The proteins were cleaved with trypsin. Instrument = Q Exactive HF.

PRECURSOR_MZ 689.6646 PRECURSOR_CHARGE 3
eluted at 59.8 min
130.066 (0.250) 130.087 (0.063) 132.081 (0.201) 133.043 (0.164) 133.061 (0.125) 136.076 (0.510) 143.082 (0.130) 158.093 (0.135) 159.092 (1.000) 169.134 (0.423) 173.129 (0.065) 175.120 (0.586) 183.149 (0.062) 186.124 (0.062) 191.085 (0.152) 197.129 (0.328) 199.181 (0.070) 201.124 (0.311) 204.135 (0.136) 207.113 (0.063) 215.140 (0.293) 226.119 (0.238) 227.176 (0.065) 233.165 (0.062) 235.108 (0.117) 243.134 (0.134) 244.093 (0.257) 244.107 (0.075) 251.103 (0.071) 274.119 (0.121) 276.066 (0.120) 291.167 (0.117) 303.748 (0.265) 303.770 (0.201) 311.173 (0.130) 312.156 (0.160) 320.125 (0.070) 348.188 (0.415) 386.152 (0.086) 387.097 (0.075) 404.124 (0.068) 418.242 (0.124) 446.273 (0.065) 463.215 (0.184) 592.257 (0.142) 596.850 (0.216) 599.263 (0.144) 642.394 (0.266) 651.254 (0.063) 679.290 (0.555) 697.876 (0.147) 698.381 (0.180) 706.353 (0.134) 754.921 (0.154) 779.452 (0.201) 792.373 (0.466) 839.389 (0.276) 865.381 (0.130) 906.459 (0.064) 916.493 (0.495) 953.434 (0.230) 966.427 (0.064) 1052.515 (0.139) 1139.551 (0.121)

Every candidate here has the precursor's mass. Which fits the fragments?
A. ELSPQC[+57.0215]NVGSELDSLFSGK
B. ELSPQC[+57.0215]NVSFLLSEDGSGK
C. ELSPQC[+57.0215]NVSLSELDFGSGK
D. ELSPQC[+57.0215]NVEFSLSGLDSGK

(B)

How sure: almost certain
Peak identities:
204.14,y2
291.17,y3
348.19,y4
463.22,y5
592.26,y6
679.29,y7
792.37,y8
1139.55,y11
243.13,b2
130.09,y1-17
186.12,y2-18
312.16,b3-18
215.14,a2
386.15,internal-PQC[+57.0215]
599.26,internal-PQC[+57.0215]NV
133.04,imm. C(cam)